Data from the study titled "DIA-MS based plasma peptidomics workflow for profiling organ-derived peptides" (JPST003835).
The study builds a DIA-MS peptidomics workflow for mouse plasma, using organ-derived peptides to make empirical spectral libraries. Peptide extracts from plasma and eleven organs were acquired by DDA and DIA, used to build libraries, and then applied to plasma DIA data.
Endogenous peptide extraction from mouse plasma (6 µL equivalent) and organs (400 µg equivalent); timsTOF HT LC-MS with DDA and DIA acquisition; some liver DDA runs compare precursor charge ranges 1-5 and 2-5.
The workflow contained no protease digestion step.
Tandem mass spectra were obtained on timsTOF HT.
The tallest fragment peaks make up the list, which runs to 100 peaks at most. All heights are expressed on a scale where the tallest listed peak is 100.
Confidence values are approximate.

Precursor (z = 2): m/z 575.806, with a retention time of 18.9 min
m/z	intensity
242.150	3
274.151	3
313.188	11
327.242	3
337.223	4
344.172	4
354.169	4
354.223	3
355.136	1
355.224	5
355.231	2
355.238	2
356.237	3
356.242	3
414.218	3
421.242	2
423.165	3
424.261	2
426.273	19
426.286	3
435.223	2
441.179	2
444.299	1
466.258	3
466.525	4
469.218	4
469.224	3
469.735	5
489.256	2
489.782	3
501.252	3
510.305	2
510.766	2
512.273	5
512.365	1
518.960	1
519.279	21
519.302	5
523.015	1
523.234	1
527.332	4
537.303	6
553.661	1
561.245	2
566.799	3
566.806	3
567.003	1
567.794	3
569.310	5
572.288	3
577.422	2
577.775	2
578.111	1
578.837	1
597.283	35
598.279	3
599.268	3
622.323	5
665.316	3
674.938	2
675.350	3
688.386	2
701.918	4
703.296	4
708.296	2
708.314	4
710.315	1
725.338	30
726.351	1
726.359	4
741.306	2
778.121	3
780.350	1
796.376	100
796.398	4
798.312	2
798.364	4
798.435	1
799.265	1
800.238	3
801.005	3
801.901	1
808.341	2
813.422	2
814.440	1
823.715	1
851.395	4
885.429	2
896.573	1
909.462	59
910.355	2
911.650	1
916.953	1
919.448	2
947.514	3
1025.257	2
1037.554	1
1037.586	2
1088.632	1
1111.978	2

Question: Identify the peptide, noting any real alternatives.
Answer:
  [+42.0106]-AKIAQGAMYR, probability 0.99

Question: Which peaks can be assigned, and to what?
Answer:
469.224,y3
597.283,y5
725.338,y6
796.376,y7
909.462,y8
1037.554,y9
519.279,y9^2
242.150,b2
355.231,b3
426.273,b4
813.422,b8
523.234,y4-NH3
708.314,y6-NH3
510.766,y9-NH3^2
337.223,b3-H2O
537.303,b5-NH3
796.398,b8-NH3
327.242,a3
566.799,p-H2O^2
313.188,internal IAQ

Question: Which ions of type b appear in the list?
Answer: b2, b3, b4 and b8.

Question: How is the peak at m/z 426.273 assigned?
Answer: For m/z 426.273, the assignment is b4: the first 4 residues (AKIA), charge 1+.